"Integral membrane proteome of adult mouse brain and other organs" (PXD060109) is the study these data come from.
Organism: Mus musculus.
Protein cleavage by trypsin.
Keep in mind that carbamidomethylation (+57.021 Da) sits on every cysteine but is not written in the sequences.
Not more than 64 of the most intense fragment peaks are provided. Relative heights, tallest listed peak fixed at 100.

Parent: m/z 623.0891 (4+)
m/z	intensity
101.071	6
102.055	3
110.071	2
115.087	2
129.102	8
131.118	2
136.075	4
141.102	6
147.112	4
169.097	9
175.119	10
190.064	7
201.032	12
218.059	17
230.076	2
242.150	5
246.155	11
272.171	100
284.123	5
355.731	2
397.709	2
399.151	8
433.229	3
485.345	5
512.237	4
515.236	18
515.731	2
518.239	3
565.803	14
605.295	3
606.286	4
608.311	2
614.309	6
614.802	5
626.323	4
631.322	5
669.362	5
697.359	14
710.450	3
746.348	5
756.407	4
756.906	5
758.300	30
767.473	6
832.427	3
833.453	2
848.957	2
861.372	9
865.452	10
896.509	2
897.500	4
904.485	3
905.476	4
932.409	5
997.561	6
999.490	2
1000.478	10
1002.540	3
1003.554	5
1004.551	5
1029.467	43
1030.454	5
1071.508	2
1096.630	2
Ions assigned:
147.112,y1 +K
485.345,y4 +PIK
710.450,y7 +PGA
355.731,y7++
767.473,y8 +G
896.509,y9 +E
997.561,y10 +T
1096.630,y11 +V
756.407,y15++
626.323,b6
697.359,b7 +A
397.709,b8++ +P
865.452,b9 +A
433.229,b9++
129.102,y1-H2O
608.311,b6-H2O
669.362,a7
101.071,immonium Q
102.055,immonium E
756.906,y15++ 13C
Assignment: SPRPTSAPAIAQ(+0.98)SQVTEGPGAPIKK (confidence 0.50) / SPRPTSAPAIAQSQ(+0.98)VTEGPGAPIKK (confidence 0.35) / none of these (confidence 0.15)
Observed mass: 2488.327 Da